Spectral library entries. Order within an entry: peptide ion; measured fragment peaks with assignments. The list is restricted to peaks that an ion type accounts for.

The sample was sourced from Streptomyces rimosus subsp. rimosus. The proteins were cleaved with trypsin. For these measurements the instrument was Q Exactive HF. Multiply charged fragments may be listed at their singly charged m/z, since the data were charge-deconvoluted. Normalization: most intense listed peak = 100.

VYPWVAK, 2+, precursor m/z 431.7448
70.066=39.8 "imm. P"
72.082=100.0 "imm. V"
84.082=12.6 "imm. K-NH3"
129.103=18.2 "y1-H2O"
130.087=12.0 "y1-NH3"
136.076=89.7 "imm. Y"
143.118=4.2 "int VA-CO"
147.113=28.3 "y1"
159.092=9.4 "imm. W"
171.113=3.7 "int VA"
201.124=2.9 "y2-NH3"
218.151=11.1 "y2"
235.145=45.9 "a2"
256.145=8.8 "int PW-CO"
263.139=4.4 "b2"
284.141=38.2 "int PW"
317.219=24.8 "y3"
383.208=19.6 "int PWV"
454.247=5.5 "int PWVA"
503.298=7.3 "y4"
600.352=40.5 "y5"
Conf.: 98%